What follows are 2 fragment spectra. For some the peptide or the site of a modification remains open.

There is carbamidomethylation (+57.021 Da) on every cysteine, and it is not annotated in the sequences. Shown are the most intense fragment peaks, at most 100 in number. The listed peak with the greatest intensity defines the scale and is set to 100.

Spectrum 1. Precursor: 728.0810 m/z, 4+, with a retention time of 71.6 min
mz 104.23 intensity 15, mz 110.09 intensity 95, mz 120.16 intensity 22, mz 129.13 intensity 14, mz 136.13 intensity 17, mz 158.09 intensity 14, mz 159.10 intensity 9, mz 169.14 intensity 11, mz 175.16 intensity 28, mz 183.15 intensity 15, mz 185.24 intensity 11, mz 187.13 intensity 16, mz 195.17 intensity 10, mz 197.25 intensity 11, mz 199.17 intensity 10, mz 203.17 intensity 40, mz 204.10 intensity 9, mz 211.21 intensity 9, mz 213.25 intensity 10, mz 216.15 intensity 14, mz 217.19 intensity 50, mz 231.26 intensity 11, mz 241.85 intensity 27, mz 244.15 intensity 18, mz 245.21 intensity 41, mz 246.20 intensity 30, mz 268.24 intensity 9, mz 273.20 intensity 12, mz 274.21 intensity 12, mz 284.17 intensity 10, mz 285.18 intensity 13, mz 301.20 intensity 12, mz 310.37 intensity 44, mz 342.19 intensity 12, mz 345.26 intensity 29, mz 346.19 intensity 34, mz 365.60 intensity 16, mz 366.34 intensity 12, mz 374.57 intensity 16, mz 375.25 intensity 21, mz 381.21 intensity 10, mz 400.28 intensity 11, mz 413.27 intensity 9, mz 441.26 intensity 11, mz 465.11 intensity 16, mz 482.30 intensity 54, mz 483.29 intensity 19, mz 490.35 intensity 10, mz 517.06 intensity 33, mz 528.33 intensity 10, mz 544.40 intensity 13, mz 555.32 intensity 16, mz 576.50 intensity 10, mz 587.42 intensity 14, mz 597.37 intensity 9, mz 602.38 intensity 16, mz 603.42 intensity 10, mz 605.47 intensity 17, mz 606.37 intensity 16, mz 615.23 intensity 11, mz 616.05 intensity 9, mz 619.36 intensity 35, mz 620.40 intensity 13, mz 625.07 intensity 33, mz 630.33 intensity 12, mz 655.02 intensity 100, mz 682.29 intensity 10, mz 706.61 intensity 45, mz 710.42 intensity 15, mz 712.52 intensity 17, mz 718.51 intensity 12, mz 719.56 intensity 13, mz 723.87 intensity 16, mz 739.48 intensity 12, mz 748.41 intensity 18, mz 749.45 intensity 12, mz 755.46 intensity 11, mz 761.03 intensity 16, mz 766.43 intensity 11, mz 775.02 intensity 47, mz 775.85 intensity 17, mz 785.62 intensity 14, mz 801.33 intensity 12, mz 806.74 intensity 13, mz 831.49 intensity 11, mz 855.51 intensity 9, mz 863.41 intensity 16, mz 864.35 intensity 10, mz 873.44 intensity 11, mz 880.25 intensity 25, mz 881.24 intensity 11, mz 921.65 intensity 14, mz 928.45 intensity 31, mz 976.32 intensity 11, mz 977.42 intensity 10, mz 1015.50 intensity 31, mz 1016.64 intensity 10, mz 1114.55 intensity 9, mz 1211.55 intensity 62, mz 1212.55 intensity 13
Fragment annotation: 175.16 (y1 +R); 274.21 (y2 +V); 345.26 (y3 +A); 482.30 (y4 +H); 241.85 (y4²⁺); 619.36 (y5 +H); 310.37 (y5²⁺); 748.41 (y6 +E); 863.41 (y7 +D); 706.61 (y12²⁺); 775.02 (y13²⁺ +H); 517.06 (y13³⁺); 880.25 (y15²⁺ +PL); 346.19 (b3 +MVD); 630.33 (b5 +FH); 873.44 (b7 +GW); 576.50 (b9²⁺ +MM[+15.9949]); 158.09 (y1-NH3); 203.17 (a2); 625.07 (b10²⁺ or y11²⁺); 831.49 (b13²⁺ or y14²⁺); 110.09 (immonium H); 120.16 (immonium F); 136.13 (immonium Y); 159.10 (immonium W); 483.29 (y4 13C); 620.40 (y5 13C); 864.35 (y7 13C)
ID: MVDFHGWMM[+15.9949]PLHYGSQLDEHHAVR
Confidence: 0.50
Other possibilities: MVDFHGWM[+15.9949]MPLHYGSQLDEHHAVR 0.45
The peaks do not settle the modification site.

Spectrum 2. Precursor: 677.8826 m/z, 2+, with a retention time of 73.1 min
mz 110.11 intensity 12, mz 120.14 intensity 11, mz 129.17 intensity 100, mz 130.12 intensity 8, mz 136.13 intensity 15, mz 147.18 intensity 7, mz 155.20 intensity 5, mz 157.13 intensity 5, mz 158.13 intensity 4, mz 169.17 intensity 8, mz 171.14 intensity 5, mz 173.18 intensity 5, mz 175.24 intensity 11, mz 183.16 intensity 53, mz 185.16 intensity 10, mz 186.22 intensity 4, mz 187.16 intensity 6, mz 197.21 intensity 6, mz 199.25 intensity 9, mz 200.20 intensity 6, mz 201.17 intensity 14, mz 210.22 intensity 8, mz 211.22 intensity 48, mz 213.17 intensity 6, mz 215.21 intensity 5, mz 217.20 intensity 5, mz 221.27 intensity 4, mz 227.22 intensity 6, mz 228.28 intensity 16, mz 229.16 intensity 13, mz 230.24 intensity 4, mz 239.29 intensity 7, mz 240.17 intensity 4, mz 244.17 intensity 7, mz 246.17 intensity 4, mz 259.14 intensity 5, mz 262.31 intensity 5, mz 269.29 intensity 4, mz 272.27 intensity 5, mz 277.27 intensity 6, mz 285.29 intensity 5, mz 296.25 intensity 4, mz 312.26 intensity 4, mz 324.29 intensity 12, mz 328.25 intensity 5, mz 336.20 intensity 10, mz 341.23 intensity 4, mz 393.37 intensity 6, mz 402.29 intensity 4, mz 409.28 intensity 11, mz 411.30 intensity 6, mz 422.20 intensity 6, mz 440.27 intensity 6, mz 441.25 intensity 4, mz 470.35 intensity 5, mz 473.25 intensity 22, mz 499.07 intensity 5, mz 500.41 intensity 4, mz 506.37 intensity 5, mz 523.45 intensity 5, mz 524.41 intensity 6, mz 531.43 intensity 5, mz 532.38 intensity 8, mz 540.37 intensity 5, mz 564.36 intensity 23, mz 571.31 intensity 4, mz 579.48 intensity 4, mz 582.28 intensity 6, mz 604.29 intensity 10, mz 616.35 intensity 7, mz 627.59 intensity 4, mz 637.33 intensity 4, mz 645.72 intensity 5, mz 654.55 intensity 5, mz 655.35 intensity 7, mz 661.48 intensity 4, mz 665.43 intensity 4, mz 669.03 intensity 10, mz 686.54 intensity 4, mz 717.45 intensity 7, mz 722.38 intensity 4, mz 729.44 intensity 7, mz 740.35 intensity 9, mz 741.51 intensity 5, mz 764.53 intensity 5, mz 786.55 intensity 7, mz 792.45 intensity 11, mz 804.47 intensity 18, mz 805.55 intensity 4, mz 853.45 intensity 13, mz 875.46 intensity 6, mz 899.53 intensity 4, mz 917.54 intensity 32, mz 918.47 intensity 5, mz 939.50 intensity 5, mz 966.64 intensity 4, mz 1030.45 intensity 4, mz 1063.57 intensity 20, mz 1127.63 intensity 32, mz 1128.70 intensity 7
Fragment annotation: 336.20 (y3 +M[+15.9949]GL); 473.25 (y4 +H); 604.29 (y5 +M); 717.45 (y6 +L); 804.47 (y7 +S); 917.54 (y8 +I); 1127.63 (y10 +PI); 564.36 (y10²⁺); 228.28 (b2 +KV); 171.14 (y2-H2O); 899.53 (y8-H2O); 210.22 (b2-H2O); 211.22 (b2-NH3); 523.45 (a5); 669.03 (parent-H2O²⁺); 110.11 (immonium H); 805.55 (y7 13C); 918.47 (y8 13C); 1128.70 (y10 13C)
ID: KVPIISLMHM[+15.9949]GL
Confidence: 0.80
Other possibilities: KVPIISLM[+15.9949]HMGL 0.15
The peaks do not settle the modification site.
Protein match: Uncharacterized protein (SPN3US_0184, G5DES7); Location: 155-166

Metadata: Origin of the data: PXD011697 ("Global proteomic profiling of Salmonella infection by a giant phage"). The sample derives from Salmonella phage SPN3US. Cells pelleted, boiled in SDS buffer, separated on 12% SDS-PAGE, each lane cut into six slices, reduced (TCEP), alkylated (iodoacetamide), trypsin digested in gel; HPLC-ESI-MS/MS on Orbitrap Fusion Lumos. Sample conditions: material: cells; medium: M9CA medium with glucose. Protein digestion was performed with trypsin. Acquired on Orbitrap Fusion Lumos. Fragment masses are of low resolution, good to about 0.5 m/z.